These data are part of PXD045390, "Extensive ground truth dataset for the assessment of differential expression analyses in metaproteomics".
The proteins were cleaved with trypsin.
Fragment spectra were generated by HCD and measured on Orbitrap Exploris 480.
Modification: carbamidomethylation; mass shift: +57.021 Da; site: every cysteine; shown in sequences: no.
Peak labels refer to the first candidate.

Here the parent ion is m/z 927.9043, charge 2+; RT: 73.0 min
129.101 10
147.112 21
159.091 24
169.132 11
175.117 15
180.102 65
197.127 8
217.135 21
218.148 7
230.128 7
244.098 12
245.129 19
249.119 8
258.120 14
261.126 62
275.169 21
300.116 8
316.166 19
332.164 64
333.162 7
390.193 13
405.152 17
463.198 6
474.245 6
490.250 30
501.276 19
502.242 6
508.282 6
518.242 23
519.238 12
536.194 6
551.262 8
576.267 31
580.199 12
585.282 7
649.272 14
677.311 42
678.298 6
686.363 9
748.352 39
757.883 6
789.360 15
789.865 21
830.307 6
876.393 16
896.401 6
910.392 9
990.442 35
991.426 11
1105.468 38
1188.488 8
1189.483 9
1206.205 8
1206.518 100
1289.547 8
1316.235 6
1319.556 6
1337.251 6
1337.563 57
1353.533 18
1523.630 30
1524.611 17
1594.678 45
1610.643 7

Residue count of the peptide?
The peptide is 17 residues long.

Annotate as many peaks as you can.
129.101,y1-18
147.112,y1
159.091,W immonium
197.127,b2-64
218.148,y2
261.126,b2
275.169,y3
332.164,b3
390.193,y4
518.242,b4
519.238,y5
536.194,internal-M(+15.99)AWM
576.267,y6
585.282,b5-64
649.272,b5
677.311,y7
748.352,y8
876.393,y9
990.442,y10
1105.468,y11
1188.488,y12-18
1189.483,y12-17
1206.518,y12
1319.556,b12-17
1337.563,y13
1523.630,y14
1594.678,y15

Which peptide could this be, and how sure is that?
LM(+15.99)AWMTDNQATGEDGAK
Confidence: 95%

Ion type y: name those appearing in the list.
y1, y2, y3, y4, y5, y6, y7, y8, y9, y10, y11, y12, y13, y14 and y15.

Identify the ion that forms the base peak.
m/z 1206.518 is y12: the last 12 residues (TDNQATGEDGAK), charge 1+.

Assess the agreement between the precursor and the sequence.
+0.9 ppm, based on a calculated m/z of 927.9035.

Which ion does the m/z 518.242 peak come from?
You are looking at b4 at m/z 518.242, which corresponds to the first 4 residues (LMAW), charge 1+.